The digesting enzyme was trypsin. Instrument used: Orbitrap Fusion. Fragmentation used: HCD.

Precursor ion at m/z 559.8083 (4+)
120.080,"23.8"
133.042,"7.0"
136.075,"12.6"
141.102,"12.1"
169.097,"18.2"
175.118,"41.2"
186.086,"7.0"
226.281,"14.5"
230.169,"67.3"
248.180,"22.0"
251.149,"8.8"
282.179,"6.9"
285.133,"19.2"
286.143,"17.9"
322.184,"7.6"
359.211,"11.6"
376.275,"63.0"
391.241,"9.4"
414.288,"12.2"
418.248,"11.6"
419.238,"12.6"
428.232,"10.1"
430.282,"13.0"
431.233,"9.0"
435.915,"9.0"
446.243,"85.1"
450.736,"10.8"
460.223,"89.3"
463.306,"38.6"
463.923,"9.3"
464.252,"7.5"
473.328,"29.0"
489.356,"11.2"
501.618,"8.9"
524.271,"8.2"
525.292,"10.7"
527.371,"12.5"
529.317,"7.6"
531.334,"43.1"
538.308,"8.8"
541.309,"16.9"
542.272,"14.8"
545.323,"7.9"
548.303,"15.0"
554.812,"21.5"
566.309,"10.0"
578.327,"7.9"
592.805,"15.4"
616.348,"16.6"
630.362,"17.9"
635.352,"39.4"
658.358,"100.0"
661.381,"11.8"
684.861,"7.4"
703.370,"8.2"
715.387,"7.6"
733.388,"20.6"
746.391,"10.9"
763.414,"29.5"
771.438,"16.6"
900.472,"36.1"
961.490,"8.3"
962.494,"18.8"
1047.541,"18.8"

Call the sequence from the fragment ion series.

The uncharged mass of the precursor at m/z 559.8083 (4+) is 2235.204 Da.

y fragments, read from the C-terminus, starting with one water and one proton (19.018):
y1 376.275: +357.257 = K(+229.16)
y2 463.306: +87.031 = S
y3 578.327: +115.021 = D
y4 635.352: +57.025 = G
y5 763.414: +128.062 = Q
y6 900.472: +137.058 = H
y7 1047.541: +147.069 = F
What remains between the final y ion and the whole peptide (MH+)? 1188.67 = a gap, left open

b ladder, read from the N-terminal end, beginning with a proton (1.007):
b2 460.223: +459.216 = tentatively D + D, after taking off the terminal +229.16
b4 658.358: +198.135 = tentatively V + V
b5 771.438: +113.080 = L/I

Given the precursor mass, the b ion at 771.438 and the y ion at 1047.541 break bonds that are 418.24 apart: a gap, left open

Putting the steps together: <459.216><198.135>L<418.24>FHQGDSK(+229.16). This is not a full sequence. Any L could be I.

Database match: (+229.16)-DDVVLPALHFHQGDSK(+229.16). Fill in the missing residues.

459.216: (+229.16)-DD, 459.217 by calculation
198.135: VV, 198.137 by calculation
418.24: PALH, 418.233 by calculation
The whole peptide comes to 2235.205 Da, against 2235.204 measured.

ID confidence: 99%
Interpreted peaks:
mz,ion
120.080,imm. F
141.102,int PA-CO
169.097,int PA
186.086,int QG
230.169,cleaved tag
251.149,int LH
282.179,int LPA
285.133,int HF
322.184,int ALH
376.275,y1
419.238,int PALH
450.736,y6(2+)
460.223,b2
463.306,y2
524.271,y7(2+)
566.309,int PALHF
578.327,y3
592.805,y8(2+)
630.362,a4
635.352,y4
658.358,b4
684.861,y10(2+)
733.388,y11(2+)
746.391,y5-NH3
763.414,y5
771.438,b5
900.472,y6
1047.541,y7